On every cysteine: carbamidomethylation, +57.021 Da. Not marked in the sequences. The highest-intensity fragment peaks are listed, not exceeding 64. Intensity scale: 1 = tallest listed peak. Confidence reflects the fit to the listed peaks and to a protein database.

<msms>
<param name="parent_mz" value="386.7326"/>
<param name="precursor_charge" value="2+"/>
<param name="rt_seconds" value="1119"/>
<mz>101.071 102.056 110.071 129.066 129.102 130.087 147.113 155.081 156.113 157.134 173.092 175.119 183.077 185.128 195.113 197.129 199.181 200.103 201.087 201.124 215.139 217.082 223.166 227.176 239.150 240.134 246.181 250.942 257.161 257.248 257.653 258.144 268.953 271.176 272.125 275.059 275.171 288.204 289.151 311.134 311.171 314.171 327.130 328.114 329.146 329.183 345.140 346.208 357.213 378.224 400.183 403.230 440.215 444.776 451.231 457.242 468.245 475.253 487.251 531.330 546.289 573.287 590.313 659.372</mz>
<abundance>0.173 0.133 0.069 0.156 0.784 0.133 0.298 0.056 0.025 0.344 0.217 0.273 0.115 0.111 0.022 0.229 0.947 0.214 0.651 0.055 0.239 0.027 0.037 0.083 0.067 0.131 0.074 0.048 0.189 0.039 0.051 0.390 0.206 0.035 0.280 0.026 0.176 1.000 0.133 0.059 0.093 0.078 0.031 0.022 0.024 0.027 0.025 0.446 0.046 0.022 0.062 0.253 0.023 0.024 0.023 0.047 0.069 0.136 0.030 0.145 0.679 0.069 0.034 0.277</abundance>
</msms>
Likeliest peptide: IIAEAQK (0.99)
Molecular formula: C34H61N9O11 | Theoretical neutral mass: 771.4491 Da | Error: +2.1 ppm | Share of listed intensity explained: 49% | Cleavages seen: 6 of 6 | Residues the ladder does not order: none
Ions assigned: 101.07: immonium Q; 102.06: immonium E; 129.10: y1-H2O; 130.09: y1-NH3; 147.11: y1; 199.18: a2; 227.18: b2; 257.16: y2-H2O; 258.14: y2-NH3; 272.13: int AEA; 275.17: y2; 311.13: int EAQ-H2O; 314.17: int IAE; 329.15: int EAQ; 329.18: y3-NH3; 346.21: y3; 400.18: int AEAQ; 457.24: y4-H2O; 475.25: y4; 546.29: y5; 659.37: y6

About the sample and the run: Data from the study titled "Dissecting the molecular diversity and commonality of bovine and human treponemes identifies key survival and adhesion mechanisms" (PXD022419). The protease here was trypsin. Source instrument: Q Exactive.